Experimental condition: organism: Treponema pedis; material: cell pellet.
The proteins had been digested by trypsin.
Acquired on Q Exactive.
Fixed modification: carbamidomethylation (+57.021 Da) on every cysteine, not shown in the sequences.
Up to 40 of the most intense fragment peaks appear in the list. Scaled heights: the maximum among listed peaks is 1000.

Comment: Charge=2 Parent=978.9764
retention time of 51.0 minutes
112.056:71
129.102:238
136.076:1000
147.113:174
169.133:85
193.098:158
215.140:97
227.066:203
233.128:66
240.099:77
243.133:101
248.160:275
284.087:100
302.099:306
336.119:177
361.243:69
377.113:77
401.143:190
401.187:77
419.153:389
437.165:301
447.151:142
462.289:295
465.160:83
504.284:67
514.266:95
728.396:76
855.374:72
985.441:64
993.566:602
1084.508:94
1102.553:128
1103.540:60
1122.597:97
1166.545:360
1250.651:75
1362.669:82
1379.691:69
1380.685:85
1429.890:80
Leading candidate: EDGYIEQEPYGTITLTK
How sure: very high, 99%
Other contenders: none found
Mods: none
Chemical formula: C87H133N19O32
Precursor mass error: +0.9 ppm
Share of listed intensity explained: 67%
Backbone bonds with an ion: 10 of 16
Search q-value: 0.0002
Protein: Transcriptional regulator MntR (TPE_0797, S5ZYU5)
Protein positions: 59-75
Measured neutral mass: 1955.938 Da
Fragment annotation:
112.056:71 [unassigned]
129.102:238 [y1-18]
136.076:1000 [Y immonium]
147.113:174 [y1]
169.133:85 [unassigned]
193.098:158 [unassigned]
215.140:97 [internal-TI]
227.066:203 [b2-18]
233.128:66 [unassigned]
240.099:77 [unassigned]
243.133:101 [internal-IE]
248.160:275 [y2]
284.087:100 [b3-18]
302.099:306 [b3]
336.119:177 [internal-DGY]
361.243:69 [y3]
377.113:77 [unassigned]
401.143:190 [unassigned]
401.187:77 [unassigned]
419.153:389 [unassigned]
437.165:301 [a4]
447.151:142 [b4-18]
462.289:295 [y4]
465.160:83 [b4]
504.284:67 [unassigned]
514.266:95 [unassigned]
728.396:76 [unassigned]
855.374:72 [unassigned]
985.441:64 [unassigned]
993.566:602 [y9]
1084.508:94 [unassigned]
1102.553:128 [unassigned]
1103.540:60 [unassigned]
1122.597:97 [y10]
1166.545:360 [unassigned]
1250.651:75 [y11]
1362.669:82 [y12-17]
1379.691:69 [y12]
1380.685:85 [y12 iso1]
1429.890:80 [unassigned]